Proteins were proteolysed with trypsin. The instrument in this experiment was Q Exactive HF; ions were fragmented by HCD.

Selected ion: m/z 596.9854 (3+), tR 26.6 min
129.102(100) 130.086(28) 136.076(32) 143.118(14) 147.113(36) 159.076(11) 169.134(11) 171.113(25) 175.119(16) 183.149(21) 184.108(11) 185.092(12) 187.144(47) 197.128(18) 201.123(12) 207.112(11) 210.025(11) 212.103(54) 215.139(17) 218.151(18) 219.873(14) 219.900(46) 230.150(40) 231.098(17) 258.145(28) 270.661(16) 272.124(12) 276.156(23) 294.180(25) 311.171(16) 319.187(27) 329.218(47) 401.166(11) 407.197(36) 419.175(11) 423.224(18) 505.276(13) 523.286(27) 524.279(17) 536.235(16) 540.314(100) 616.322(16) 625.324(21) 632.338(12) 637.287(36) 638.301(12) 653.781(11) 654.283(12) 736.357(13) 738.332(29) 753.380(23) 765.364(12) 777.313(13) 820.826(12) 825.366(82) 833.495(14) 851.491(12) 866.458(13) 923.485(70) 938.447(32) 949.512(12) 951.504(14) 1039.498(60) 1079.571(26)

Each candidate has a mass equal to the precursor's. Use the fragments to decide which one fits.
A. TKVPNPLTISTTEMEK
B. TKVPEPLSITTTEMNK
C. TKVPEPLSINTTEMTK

Candidate A.

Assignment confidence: near certain, 99%
Fragment annotation: 147.113 y1; 276.156 y2; 407.197 y3; 536.235 y4; 637.287 y5; 738.332 y6; 825.366 y7; 938.447 y8; 1039.498 y9; 625.324 y11^2+; 230.150 b2; 329.218 b3; 540.314 b5; 270.661 b5^2+; 319.187 b6^2+; 851.491 b8; 129.102 y1-H2O; 130.086 y1-NH3; 258.145 y2-H2O; 616.322 y11-H2O^2+; 523.286 b5-NH3; 833.495 b8-H2O; 169.134 int VP-CO; 184.108 int PN-CO; 187.144 int LT-CO; 197.128 int VP; 201.123 int IS; 212.103 int PN; 215.139 int LT; 231.098 int TE; 311.171 int VPN; 419.175 int STTE